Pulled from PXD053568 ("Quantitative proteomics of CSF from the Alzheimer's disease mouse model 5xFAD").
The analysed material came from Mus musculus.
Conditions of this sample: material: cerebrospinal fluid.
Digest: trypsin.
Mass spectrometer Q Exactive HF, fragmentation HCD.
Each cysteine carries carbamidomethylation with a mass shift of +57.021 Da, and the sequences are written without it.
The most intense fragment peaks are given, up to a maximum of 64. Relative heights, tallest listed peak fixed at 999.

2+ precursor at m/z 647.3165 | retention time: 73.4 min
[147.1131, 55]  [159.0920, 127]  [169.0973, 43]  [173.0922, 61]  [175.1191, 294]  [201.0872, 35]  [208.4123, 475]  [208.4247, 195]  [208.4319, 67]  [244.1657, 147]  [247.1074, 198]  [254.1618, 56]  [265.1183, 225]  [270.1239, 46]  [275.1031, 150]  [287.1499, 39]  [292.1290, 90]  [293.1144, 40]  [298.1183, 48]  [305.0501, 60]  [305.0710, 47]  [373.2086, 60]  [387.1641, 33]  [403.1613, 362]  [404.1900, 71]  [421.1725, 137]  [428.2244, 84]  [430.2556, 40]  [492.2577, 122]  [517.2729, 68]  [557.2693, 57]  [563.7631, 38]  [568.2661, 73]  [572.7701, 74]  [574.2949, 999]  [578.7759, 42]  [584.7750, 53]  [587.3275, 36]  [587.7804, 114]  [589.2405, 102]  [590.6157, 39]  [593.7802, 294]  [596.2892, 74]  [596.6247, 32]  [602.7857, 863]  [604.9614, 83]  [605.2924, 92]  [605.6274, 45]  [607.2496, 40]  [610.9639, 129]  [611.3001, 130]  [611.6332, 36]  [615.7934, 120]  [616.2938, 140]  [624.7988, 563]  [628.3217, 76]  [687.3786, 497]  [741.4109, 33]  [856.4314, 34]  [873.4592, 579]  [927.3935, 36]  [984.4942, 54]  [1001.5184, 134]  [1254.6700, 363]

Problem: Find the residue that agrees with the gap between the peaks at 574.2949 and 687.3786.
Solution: The observed gap, 113.0837, agrees with the residue mass of leucine or isoleucine (L/I), 113.0841.

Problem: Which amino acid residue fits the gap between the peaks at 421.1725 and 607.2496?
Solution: The two peaks differ by 186.0771; this matches tryptophan (W), residue mass 186.0793.

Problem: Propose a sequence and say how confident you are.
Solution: EYQWIGLNDR
Chance of being right: 99%

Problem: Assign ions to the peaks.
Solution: 159.0920 = immonium W | 175.1191 = y1 | 265.1183 = a2 | 275.1031 = b2-18 | 292.1290 = internal YQ | 293.1144 = b2 | 387.1641 = y3-17 | 403.1613 = b3-18 | 404.1900 = y3 | 421.1725 = b3 | 428.2244 = y7-18^2 | 492.2577 = y8-18^2 | 517.2729 = y4 | 557.2693 = y5-17 | 574.2949 = y5 | 589.2405 = b4-18 | 607.2496 = b4 | 687.3786 = y6 | 856.4314 = y7-17 | 873.4592 = y7 | 984.4942 = y8-17 | 1001.5184 = y8

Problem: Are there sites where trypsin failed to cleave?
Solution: No, none.